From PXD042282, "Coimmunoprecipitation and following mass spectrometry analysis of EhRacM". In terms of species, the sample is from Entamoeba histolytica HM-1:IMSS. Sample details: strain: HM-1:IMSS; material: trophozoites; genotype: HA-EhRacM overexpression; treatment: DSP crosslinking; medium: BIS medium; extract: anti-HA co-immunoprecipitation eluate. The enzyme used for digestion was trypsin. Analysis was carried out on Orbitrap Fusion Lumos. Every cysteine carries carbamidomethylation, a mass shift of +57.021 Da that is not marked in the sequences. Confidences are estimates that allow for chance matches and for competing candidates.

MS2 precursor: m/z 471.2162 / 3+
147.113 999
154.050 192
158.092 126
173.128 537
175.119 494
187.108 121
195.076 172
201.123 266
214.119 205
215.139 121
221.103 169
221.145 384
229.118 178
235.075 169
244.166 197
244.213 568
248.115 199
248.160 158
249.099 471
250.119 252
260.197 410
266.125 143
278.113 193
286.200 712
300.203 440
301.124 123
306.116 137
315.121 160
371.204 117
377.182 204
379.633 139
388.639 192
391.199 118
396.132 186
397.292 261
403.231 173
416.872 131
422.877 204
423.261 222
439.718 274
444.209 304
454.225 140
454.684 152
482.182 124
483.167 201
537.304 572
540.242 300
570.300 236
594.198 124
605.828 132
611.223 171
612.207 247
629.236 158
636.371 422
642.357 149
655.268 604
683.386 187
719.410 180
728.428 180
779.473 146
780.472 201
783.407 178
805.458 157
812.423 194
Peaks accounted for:
m/z 147.113: y1+ +K
m/z 260.197: y2+ +I
m/z 423.261: y3+ +Y
m/z 537.304: y4+ +N
m/z 636.371: y5+ +V
m/z 783.407: y6+ +M[Oxidation]
m/z 266.125: b2+ +QH
m/z 629.236: b5+ +M[Oxidation]SE
m/z 315.121: b5++
m/z 388.639: b6++ +M[Oxidation]
m/z 719.410: y6-CH4SO+
m/z 248.115: b2-H2O+
m/z 249.099: b2-NH3+
m/z 396.132: b3-NH3+
m/z 482.182: b4-H2O+
m/z 483.167: b4-NH3+
m/z 611.223: b5-H2O+
m/z 612.207: b5-NH3+
m/z 306.116: b5-H2O++
m/z 379.633: b6-H2O++
m/z 377.182: internal VNY
m/z 391.199: internal NYI
Best match: QHM[Oxidation]SEM[Oxidation]VNYIK
Confidence: firm
Mods: oxidation on M3 and oxidation on M6
Formula: C59H94N16O20S2
Calculated monoisotopic mass: 1410.6272 Da
Share of listed intensity explained: 37%
Bonds covered: 7 of 10
From protein: AIG1 family protein (EHI_144270, C4MB61)
Protein positions: 85-95
Protein's organism: Entamoeba histolytica
Precursor neutral mass: 1410.627 Da
Residues the ladder does not order: Q1-H2, M3-E5